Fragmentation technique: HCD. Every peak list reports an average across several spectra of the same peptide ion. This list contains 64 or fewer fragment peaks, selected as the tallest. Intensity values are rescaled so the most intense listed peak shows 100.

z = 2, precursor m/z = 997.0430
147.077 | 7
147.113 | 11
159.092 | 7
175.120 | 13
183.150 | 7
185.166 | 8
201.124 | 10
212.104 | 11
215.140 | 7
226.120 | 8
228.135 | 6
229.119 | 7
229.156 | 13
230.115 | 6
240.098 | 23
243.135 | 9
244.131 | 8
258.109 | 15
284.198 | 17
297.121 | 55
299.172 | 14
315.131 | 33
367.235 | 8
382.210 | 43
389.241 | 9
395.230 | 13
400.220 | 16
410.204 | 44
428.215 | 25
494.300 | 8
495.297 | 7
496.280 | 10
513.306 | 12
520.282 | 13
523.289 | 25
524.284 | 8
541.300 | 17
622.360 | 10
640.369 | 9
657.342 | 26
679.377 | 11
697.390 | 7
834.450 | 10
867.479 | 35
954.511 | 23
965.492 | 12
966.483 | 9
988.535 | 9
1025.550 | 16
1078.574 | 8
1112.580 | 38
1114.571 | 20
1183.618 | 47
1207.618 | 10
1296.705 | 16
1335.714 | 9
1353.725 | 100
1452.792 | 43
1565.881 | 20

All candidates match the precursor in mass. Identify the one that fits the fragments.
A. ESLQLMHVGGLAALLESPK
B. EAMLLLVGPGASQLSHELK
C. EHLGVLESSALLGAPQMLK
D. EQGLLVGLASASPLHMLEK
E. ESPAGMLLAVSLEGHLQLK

D, peptide EQGLLVGLASASPLHMLEK. b and y ions that find a matching peak: 1 for A, 3 for B, 2 for C, 19 for D and 2 for E.

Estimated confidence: 99%
Identified fragments:
- 147.113: y1
- 215.140: internal LE-28
- 230.115: a2
- 240.098: b2-18
- 243.135: internal LE
- 258.109: b2
- 284.198: internal GLL
- 297.121: b3-18
- 299.172: internal QGL
- 315.131: b3
- 389.241: y3
- 400.220: a4
- 410.204: b4-18
- 428.215: b4
- 513.306: a5
- 520.282: y4
- 523.289: b5-18
- 524.284: b5-18 M+1
- 541.300: b5
- 622.360: b6-18
- 640.369: b6
- 657.342: y5
- 679.377: b7-18
- 697.390: b7
- 867.479: y7
- 954.511: y8
- 988.535: precursor-17^2
- 1025.550: y9
- 1112.580: y10
- 1183.618: y11
- 1296.705: y12
- 1335.714: y13-18
- 1353.725: y13
- 1452.792: y14
- 1565.881: y15